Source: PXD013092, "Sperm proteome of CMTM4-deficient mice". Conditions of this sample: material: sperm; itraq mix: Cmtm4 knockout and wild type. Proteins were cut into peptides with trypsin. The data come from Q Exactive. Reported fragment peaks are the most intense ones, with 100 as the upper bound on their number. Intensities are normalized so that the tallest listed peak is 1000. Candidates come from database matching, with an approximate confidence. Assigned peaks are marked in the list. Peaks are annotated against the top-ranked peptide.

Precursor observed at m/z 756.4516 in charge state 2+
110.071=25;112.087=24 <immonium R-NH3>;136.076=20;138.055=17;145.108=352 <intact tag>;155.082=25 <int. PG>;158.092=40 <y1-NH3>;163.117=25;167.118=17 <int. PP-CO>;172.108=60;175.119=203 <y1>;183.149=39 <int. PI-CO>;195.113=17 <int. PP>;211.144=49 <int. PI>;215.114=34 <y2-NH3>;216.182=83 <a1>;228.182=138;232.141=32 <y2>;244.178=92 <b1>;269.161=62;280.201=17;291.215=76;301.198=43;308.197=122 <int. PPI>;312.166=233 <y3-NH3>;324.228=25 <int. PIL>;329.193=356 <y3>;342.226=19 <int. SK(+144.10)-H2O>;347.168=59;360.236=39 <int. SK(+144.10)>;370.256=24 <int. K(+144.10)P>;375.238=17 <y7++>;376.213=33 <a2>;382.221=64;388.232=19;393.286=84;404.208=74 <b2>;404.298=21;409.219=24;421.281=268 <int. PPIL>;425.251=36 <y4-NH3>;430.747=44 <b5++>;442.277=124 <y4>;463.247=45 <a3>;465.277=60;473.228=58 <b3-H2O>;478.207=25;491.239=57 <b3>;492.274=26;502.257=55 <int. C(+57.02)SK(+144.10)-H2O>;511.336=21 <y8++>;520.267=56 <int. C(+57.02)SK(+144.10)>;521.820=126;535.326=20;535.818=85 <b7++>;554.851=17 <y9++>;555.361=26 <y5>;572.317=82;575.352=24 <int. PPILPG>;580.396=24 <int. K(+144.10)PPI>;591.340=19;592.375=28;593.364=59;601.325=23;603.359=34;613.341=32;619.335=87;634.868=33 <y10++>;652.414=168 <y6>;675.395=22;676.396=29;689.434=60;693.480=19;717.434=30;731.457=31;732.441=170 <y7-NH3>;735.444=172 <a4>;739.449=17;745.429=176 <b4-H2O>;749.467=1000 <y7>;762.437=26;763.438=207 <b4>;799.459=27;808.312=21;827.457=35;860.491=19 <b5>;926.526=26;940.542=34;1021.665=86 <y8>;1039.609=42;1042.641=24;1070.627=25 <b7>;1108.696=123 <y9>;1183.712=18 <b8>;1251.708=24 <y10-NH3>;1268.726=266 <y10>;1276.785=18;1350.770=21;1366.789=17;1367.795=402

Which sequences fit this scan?
(+144.10)-VC(+57.02)SK(+144.10)PPILPGR [99%]

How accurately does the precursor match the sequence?
The deviation from the calculated m/z of 756.4521 is -0.7 ppm.